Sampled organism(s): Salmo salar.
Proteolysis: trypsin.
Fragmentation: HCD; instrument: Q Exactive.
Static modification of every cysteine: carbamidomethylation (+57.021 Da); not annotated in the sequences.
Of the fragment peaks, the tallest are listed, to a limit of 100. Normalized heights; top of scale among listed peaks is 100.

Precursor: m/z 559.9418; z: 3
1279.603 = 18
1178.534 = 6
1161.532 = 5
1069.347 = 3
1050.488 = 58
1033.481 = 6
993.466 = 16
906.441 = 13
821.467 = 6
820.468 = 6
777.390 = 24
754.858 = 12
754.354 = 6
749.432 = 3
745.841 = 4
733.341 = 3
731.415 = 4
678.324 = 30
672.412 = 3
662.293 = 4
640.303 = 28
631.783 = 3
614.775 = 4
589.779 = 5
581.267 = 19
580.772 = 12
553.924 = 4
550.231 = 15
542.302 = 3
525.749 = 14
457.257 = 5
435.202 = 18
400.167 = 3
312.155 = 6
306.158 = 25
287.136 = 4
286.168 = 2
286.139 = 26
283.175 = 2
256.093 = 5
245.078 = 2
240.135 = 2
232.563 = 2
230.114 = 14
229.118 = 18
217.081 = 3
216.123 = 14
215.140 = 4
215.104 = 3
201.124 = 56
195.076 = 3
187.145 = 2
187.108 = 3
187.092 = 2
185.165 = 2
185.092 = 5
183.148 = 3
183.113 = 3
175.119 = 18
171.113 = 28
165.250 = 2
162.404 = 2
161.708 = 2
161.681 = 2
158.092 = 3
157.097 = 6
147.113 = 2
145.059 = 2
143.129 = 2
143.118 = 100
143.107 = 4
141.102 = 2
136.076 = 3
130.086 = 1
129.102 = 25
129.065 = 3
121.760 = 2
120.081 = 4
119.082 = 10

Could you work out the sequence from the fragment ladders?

The precursor m/z of 559.9418 at charge 3+ translates to a neutral mass of 1676.804 Da.

The y ladder begins at 19.018 (water plus a proton) and is read from the C-terminus:
y1 175.119: +156.101 = R
y2 306.158: +131.039 = M
y3 435.202: +129.044 = E
y4 550.231: +115.029 = D
y5 678.324: +128.093 = K
y6 777.390: +99.066 = V
y7 906.441: +129.051 = E
y8 993.466: +87.025 = S
y9 1050.488: +57.022 = G
y10 1178.534: +128.046 = Q
MH+ exceeds the last y ion by 499.28, corresponding to a stretch of undetermined residues

b series read N-terminus first; origin at a proton (1.007):
b2 171.113: +170.106 = maybe A + V, or G + L/I; order not shown
b3 286.139: +115.026 = D

Given the precursor mass, the b ion at 286.139 and the y ion at 1178.534 break bonds that are 214.15 apart: maybe L/I + T; order not shown

Combined: (170.106 Da)D(214.15 Da)QGSEVKDEMR. These steps give only the mass of each gap.

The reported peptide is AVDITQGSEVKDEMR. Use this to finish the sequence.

170.106 Da is AV, whose residues add up to 170.106.
214.15 Da is IT, whose residues add up to 214.132.
Peptide mass: 1676.804 Da (calculated).

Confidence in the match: secure
Fragment annotation: {"a2": 143.12, "internal GS": 145.06, "y1-NH3": 158.09, "b2": 171.11, "y1": 175.12, "internal VD-CO": 187.11, "internal IT-CO": 187.15, "internal DI-CO": 201.12, "internal VD": 215.10, "internal IT": 215.14, "internal SE": 217.08, "internal DI": 229.12, "internal TQ": 230.11, "internal DE": 245.08, "b3": 286.14, "internal TQG": 287.14, "y2": 306.16, "y3": 435.20, "y9++": 525.75, "y4": 550.23, "y10-H2O++": 580.77, "y10-NH3++": 581.27, "y10++": 589.78, "y11-NH3++": 631.78, "y11++": 640.30, "y5": 678.32, "y13-NH3++": 745.84, "y13++": 754.35, "y6": 777.39, "y7": 906.44, "y8": 993.47, "y9": 1050.49, "y10-NH3": 1161.53, "y10": 1178.53, "y11": 1279.60}